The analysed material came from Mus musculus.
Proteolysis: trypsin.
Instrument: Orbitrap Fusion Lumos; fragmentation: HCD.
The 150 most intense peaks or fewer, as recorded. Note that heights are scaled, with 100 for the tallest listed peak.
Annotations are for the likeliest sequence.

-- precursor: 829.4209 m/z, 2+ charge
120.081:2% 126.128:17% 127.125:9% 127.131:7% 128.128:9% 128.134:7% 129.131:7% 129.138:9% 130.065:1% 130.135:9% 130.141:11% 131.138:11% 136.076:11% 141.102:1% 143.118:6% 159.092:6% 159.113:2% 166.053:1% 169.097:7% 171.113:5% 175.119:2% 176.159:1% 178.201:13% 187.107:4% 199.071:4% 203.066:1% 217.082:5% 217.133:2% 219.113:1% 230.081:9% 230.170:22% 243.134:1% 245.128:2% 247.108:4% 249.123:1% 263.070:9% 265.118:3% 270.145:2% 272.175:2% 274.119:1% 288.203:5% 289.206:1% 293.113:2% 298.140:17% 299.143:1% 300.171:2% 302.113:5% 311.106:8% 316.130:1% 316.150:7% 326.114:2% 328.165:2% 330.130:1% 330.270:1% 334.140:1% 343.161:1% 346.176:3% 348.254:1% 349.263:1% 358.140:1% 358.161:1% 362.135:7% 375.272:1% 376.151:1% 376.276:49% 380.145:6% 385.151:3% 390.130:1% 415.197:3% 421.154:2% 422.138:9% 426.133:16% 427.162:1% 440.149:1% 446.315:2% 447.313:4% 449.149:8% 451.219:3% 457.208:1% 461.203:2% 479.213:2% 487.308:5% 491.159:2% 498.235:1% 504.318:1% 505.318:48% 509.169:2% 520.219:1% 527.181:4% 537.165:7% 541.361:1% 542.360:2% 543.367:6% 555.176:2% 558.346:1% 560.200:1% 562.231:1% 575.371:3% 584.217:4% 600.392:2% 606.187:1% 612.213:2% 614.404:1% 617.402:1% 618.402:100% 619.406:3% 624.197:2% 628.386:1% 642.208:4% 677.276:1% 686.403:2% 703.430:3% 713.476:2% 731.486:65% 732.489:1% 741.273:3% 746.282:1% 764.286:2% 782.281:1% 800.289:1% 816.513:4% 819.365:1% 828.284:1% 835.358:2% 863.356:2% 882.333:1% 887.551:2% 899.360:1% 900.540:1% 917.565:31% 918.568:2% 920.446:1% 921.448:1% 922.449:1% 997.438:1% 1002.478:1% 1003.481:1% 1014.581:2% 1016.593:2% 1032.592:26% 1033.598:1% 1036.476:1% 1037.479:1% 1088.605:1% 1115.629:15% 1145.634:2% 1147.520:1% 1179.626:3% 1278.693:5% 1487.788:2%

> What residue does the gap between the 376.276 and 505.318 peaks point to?
Between the peaks lies a gap of 129.042, matching glutamate (E), for which the residue mass is 129.043.

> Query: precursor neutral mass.
The expression (m/z − 1.00728) × 2 evaluates to 1656.827 Da.

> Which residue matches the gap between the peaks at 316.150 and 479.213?
With a residue mass of 163.063, tyrosine (Y) matches the gap of 163.063.

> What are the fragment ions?
618.402 [y3], 731.486 [y4], 376.276 [y1], 505.318 [y2], 917.565 [y5], 1032.592 [y6], 230.170 [tag ion], 298.140 [b3-H2O], 126.128 [tag reporter], 426.133 [int. YM[+15.9949]D], 1115.629 [y7-CH4SO], 136.076 [imm(Y)], 130.141 [tag reporter], 131.138 [tag reporter], 129.138 [tag reporter], 263.070 [int. M[+15.9949]D], 130.135 [tag reporter], 127.125 [tag reporter], 422.138 [int. EYM[+15.9949]-H2O], 128.128 [tag reporter], 449.149 [int. M[+15.9949]DW], 311.106 [int. YM[+15.9949]], 127.131 [tag reporter], 316.150 [b3], 129.131 [tag reporter], 362.135 [int. SEY-H2O], 128.134 [tag reporter], 169.097 [b2-H2O], 380.145 [int. SEY], 159.092 [imm(W)], 217.082 [int. SE], 1278.693 [y8-CH4SO], 302.113 [int. DW], 487.308 [y2-H2O], 527.181 [int. SEYM[+15.9949]], 199.071 [int. SE-H2O], 187.107 [b2], 1179.626 [y7], 741.273 [b6], 619.406 [y3 isotope], 415.197 [int. DWI], 265.118 [int. EY-CO], 451.219 [a4], 159.113 [a2], 479.213 [b4], 863.356 [b7-CH4SO], 600.392 [y3-H2O], 713.476 [y4-H2O], 612.213 [int. YM[+15.9949]DW], 1014.581 [y6-H2O], 555.176 [int. EYM[+15.9949]D], 918.568 [y5 isotope], 272.175 [int. WI-CO], 293.113 [int. EY], 300.171 [int. WI], 461.203 [b4-H2O], 732.489 [y4 isotope], 677.276 [b6-CH4SO], 440.149 [int. EYM[+15.9949]], 274.119 [int. DW-CO], 900.540 [y5-NH3], 243.134 [int. LE], 299.143 [b3-H2O isotope], 1033.598 [y6 isotope], 562.231 [int. M[+15.9949]DWI]

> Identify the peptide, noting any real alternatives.
VSEYM[+15.9949]DWILEK[+229.1629] 99%

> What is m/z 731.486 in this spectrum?
m/z 731.486 is assigned as y4, that is, the last 4 residues (ILEK), charge 1+.

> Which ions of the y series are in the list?
y1, y2, y3, y4, y5, y6 and y7.

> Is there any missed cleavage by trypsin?
No.

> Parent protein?
Plasma kallikrein (Klkb1, P26262), residues 614 to 624.